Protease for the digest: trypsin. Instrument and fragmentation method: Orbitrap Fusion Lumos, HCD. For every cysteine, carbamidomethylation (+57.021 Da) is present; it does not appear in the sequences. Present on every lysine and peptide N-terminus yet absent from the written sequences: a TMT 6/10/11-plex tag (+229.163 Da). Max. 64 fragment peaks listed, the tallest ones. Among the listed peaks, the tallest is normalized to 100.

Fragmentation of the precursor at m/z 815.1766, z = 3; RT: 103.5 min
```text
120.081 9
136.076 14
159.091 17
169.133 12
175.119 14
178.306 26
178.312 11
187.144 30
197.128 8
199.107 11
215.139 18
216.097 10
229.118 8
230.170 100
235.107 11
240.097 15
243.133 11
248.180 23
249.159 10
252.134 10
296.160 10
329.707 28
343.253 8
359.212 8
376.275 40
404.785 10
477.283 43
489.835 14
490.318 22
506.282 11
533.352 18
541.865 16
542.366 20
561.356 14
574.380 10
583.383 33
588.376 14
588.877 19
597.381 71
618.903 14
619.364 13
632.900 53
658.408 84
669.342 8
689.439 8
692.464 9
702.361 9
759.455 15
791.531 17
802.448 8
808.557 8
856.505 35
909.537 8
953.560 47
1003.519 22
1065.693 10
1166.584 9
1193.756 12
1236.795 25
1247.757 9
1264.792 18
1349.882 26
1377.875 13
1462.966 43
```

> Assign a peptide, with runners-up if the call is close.
RPLLVLGSQALLPPTPANK - 99%

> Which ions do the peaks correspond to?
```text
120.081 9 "unassigned"
136.076 14 "unassigned"
159.091 17 "unassigned"
169.133 12 "unassigned"
175.119 14 "unassigned"
178.306 26 "unassigned"
178.312 11 "unassigned"
187.144 30 "unassigned"
197.128 8 "unassigned"
199.107 11 "internal PT"
215.139 18 "unassigned"
216.097 10 "internal SQ"
229.118 8 "unassigned"
230.170 100 "whole tag"
235.107 11 "unassigned"
240.097 15 "unassigned"
243.133 11 "unassigned"
248.180 23 "unassigned"
249.159 10 "unassigned"
252.134 10 "unassigned"
296.160 10 "internal PPT"
329.707 28 "y4++"
343.253 8 "unassigned"
359.212 8 "unassigned"
376.275 40 "y1"
404.785 10 "b5++"
477.283 43 "y7++"
489.835 14 "b7++"
490.318 22 "y2"
506.282 11 "unassigned"
533.352 18 "b8++"
541.865 16 "unassigned"
542.366 20 "unassigned"
561.356 14 "y3"
574.380 10 "unassigned"
583.383 33 "unassigned"
588.376 14 "b9-H2O++"
588.877 19 "b9-H2O++ iso1"
597.381 71 "b9++"
618.903 14 "unassigned"
619.364 13 "unassigned"
632.900 53 "b10++"
658.408 84 "y4"
669.342 8 "unassigned"
689.439 8 "b11++"
692.464 9 "b4-NH3"
702.361 9 "unassigned"
759.455 15 "y5"
791.531 17 "b5-NH3"
802.448 8 "unassigned"
808.557 8 "b5"
856.505 35 "y6"
909.537 8 "unassigned"
953.560 47 "y7"
1003.519 22 "unassigned"
1065.693 10 "b8"
1166.584 9 "unassigned"
1193.756 12 "b9"
1236.795 25 "a10"
1247.757 9 "b10-NH3"
1264.792 18 "b10"
1349.882 26 "a11"
1377.875 13 "b11"
1462.966 43 "unassigned"
```

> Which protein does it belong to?
2-hydroxyacyl-CoA lyase 2 (Ilvbl, Q8BU33), residues 285 to 303.

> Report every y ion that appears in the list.
y1, y2, y3, y4, y5, y6 and y7.

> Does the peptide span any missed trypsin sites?
Missed sites: 0.